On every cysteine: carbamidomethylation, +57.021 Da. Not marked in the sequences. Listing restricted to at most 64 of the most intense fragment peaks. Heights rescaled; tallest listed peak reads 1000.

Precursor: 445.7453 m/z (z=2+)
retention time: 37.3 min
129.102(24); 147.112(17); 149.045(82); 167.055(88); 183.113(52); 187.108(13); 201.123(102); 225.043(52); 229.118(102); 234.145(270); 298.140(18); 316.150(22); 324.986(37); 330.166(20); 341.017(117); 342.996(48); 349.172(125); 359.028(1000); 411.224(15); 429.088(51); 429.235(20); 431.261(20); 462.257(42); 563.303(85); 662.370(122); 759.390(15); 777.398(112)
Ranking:
  IDVTLN(deam)SK - 0.99
Formula: C38H67N9O15
Theoretical neutral mass: 889.4757 Da
Explained intensity: 42%
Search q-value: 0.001
Taxon: Plasmodium falciparum
Neutral mass: 889.476 Da
Residues whose order the peaks leave open: none
Peak annotations:
129.102(24) (y1-H2O); 147.112(17) (y1); 149.045(82) (?); 167.055(88) (?); 183.113(52) (?); 187.108(13) (?); 201.123(102) (a2); 225.043(52) (?); 229.118(102) (b2); 234.145(270) (y2); 298.140(18) (int(DVT-H2O)); 316.150(22) (int(DVT)); 324.986(37) (?); 330.166(20) (int(TLN(deam))); 341.017(117) (?); 342.996(48) (?); 349.172(125) (y3); 359.028(1000) (?); 411.224(15) (b4-H2O); 429.088(51) (?); 429.235(20) (b4); 431.261(20) (?); 462.257(42) (y4); 563.303(85) (y5); 662.370(122) (y6); 759.390(15) (y7-H2O); 777.398(112) (y7)

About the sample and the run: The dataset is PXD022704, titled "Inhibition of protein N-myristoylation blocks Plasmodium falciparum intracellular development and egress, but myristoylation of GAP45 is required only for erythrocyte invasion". This sample is of Plasmodium falciparum 3D7 origin. Conditions of this sample: strain: 3D7; material: schizont-stage parasites (saponin-lysed infected erythrocytes); treatment: vehicle (DMSO); time: 11 hours labelling, 34 to 45 hours post-invasion; medium: RPMI 1640 with Albumax II; extract: YnMyr-labelled proteins, neutravidin enriched. Protease for the digest: trypsin. Data acquired on Q Exactive.